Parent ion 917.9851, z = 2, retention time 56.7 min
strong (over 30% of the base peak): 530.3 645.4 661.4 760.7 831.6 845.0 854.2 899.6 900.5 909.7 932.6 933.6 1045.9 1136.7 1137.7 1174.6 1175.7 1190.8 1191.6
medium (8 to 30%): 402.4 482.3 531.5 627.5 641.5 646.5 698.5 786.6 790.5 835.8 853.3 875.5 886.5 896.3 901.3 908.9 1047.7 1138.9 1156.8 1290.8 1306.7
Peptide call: LGVEFDEITADDRKVK, 0.99
Chemical formula: C80H131N21O28
Precursor error: +4.6 ppm
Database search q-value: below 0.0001
Source protein: Fatty acid-binding protein, adipocyte (Fabp4, P04117)
Location: 67-82
Protein's organism: Mus musculus
Identified fragments:
y4: 530.3
y5: 645.4
y6: 760.7
y7: 831.6
y8: 932.6
y9: 1045.9
y10: 1174.6
b6: 661.4
b7: 790.5
b11: 1190.8
b15(2+): 845.0
y5-H2O: 627.5
y10-H2O: 1156.8
a8: 875.5
a10: 1047.7
parent-H2O(2+): 908.9
y4 M+1: 531.5
y5 M+1: 646.5
b11 M+1: 1191.6

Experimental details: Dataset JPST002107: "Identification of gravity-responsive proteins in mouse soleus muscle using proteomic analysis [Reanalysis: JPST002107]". The sample was sourced from Mus musculus. The sample: strain: C57BL/6J; material: soleus muscle; treatment: spaceflight. The digest was prepared with trypsin. For these measurements the instrument was LTQ Orbitrap Elite. Fragment m/z values are accurate only to about 0.5.